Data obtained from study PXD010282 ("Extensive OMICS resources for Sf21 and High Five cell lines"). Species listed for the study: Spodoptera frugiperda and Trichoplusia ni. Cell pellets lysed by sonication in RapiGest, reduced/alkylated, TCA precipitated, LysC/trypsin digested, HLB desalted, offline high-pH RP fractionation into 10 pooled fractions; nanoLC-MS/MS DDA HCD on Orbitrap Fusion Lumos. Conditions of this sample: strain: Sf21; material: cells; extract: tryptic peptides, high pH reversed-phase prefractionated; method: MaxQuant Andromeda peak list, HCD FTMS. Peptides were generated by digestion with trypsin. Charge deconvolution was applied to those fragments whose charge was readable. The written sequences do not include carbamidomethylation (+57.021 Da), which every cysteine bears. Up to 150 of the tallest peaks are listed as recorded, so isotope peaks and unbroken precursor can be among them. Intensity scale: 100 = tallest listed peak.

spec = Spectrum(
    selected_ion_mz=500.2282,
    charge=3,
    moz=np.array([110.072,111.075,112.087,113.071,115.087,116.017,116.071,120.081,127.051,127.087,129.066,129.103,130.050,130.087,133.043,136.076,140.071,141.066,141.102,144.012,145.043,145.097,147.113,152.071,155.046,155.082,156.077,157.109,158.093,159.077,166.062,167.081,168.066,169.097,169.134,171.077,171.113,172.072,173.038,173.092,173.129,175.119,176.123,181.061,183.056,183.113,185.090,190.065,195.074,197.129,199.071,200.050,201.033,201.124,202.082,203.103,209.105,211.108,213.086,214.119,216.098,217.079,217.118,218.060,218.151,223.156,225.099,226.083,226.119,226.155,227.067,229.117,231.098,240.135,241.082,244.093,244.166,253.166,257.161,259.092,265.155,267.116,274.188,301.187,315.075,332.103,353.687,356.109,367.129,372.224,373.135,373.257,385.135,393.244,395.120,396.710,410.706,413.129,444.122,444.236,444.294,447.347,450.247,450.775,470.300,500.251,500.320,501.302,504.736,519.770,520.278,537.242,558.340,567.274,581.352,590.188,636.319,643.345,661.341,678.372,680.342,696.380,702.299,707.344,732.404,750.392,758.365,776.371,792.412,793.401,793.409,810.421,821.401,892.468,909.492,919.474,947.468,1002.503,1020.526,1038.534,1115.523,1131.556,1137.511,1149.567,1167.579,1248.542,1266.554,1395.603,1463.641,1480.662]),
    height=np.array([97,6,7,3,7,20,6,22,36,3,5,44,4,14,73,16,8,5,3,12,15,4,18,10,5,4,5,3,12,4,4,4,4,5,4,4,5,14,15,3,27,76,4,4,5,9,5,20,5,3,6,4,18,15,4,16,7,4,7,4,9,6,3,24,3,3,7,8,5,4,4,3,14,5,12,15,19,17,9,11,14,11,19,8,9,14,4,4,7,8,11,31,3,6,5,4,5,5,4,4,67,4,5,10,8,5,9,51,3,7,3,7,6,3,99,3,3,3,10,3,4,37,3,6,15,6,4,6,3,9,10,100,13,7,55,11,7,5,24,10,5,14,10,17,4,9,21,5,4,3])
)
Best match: CGNEEVNDHAVVR (prob. 99%)
Molecular formula: C59H95N21O23S; Intensity explained: 53%; Cleavages seen: 11 of 12; Observed mass: 1497.663 Da
What each peak is: 810.421 y7, 581.352 y5, 110.072 immonium H, 175.119 y1, 133.043 a1, 444.294 y4, 909.492 y8, 696.380 y6, 373.257 y3, 1020.526 y9-H2O, 218.060 b2, 190.065 a2, 274.188 y2, 1149.567 y10-H2O, 201.124 internal-EV-CO, 244.093 internal-NE, 231.098 internal-EE-CO, 332.103 b3, 172.072 internal-GN, 158.093 y1-NH3, 241.082 internal-EE-H2O, 259.092 internal-EE, 373.135 internal-NEE, 1038.534 y9, 793.401 y7-NH3, 216.098 internal-NE-CO, 315.075 b3-NH3, 257.161 y2-NH3, 226.083 internal-NE-H2O, 209.105 internal-HA, 112.087 immonium R-NH3, 892.468 y8-NH3, 519.770 y9²⁺, 111.075 immonium H 13C, 171.113 internal-AV, 396.710 y7-H2O²⁺, 1167.579 y10, 211.108 internal-EV-H2O, 214.119 internal-VN, 176.123 y1 13C, 200.050 b2-H2O, 444.122 b4-NH3, 792.412 y7-H2O, 678.372 y6-H2O, 229.117 internal-EV, 157.109 y1-H2O, 590.188 b5